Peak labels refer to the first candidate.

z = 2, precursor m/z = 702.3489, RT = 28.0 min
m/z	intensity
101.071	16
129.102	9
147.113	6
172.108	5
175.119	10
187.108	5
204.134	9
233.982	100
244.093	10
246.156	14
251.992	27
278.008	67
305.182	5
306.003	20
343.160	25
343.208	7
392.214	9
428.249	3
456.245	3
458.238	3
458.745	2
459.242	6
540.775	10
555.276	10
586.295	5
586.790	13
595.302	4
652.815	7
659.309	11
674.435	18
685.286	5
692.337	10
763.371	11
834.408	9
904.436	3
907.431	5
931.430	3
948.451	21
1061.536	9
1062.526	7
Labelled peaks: 147.113: y1 | 204.134: y2 | 305.182: y3 | 392.214: y4 | 555.276: y5 | 692.337: y6 | 763.371: y7 | 834.408: y8 | 948.451: y9 | 1061.536: y10 | 595.302: y11 2+ | 652.815: y12 2+ | 343.160: b3 | 456.245: b4 | 129.102: y1-H2O | 931.430: y9-NH3 | 586.295: y11-H2O 2+ | 586.790: y11-NH3 2+ | 187.108: a2 | 428.249: a4 | 101.071: Imm-Q
Match: VDQLNAAHYSTGK
How sure: 99%
Also possible: none
Modified residues: none | Elemental formula: C60H94N18O21 | Mass error: -0.6 ppm | Intensity explained: 37% | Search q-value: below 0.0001 | Species: Mus musculus

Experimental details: This sample is of Mus musculus origin. Recorded for this sample: material: nuclear extract; extract: GFP-trap immunoprecipitate. The protease here was trypsin. The fragmentation method was HCD, and the measurements were made on Q Exactive HF-X.